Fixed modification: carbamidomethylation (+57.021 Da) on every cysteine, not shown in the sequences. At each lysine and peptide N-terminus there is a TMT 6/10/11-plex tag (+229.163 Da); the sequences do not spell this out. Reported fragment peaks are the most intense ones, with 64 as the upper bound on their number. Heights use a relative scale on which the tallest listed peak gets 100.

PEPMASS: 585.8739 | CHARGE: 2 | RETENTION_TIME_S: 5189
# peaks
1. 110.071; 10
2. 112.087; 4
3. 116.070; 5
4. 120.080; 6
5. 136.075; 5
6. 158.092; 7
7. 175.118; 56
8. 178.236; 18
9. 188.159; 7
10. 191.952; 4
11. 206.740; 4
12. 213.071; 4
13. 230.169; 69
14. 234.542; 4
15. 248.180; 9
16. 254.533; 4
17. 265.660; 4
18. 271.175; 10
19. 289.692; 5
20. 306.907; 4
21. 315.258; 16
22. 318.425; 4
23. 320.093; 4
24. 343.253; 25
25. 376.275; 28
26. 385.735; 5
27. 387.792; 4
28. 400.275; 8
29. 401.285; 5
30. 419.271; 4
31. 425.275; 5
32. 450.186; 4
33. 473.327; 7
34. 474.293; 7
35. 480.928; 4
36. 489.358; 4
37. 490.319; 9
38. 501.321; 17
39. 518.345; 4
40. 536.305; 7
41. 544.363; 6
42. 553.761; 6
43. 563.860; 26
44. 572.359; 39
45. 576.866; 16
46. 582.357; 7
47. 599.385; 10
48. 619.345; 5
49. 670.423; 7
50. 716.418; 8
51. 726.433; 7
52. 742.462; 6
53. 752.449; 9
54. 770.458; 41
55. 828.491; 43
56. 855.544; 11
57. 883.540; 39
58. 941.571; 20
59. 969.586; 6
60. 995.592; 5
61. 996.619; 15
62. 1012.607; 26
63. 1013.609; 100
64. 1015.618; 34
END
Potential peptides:
1. LGTAPTLLR | confident, 99%
Molecular formula: C50[13C]4H96N13[15N]O14; Theoretical neutral mass: 1169.7335 Da; Error: -0.2 ppm; Share of listed intensity explained: 53%; Bond coverage: 7 of 8; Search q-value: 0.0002; Protein: Cytochrome P450 family 8 subfamily B member 1 (CYP8B1, A0ABI7X064); Location: 350-358; Protein's organism: Felis catus; Precursor neutral mass: 1169.733 Da; Order not fixed by the main ion series: P5-T6
Peak assignments:
112.087,Imm-R-NH3
158.092,y1-NH3
175.118,y1
230.169,intact tag
271.175,y2-NH3
315.258,a1
343.253,b1
400.275,b2
401.285,y3
425.275,internal PTLL
473.327,a3
501.321,b3
544.363,a4
572.359,b4
576.866,precursor-H2O 2+
582.357,y5-NH3
599.385,y5
670.423,y6
742.462,a6
752.449,b6-H2O
770.458,b6
828.491,y8
855.544,a7
883.540,b7
996.619,b8

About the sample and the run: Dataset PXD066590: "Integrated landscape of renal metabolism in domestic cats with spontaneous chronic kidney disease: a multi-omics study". The biological material was derived from Felis catus. Conditions of this sample: material: kidney cortex. The proteins underwent trypsin digestion. MS/MS acquired on Orbitrap Fusion Lumos.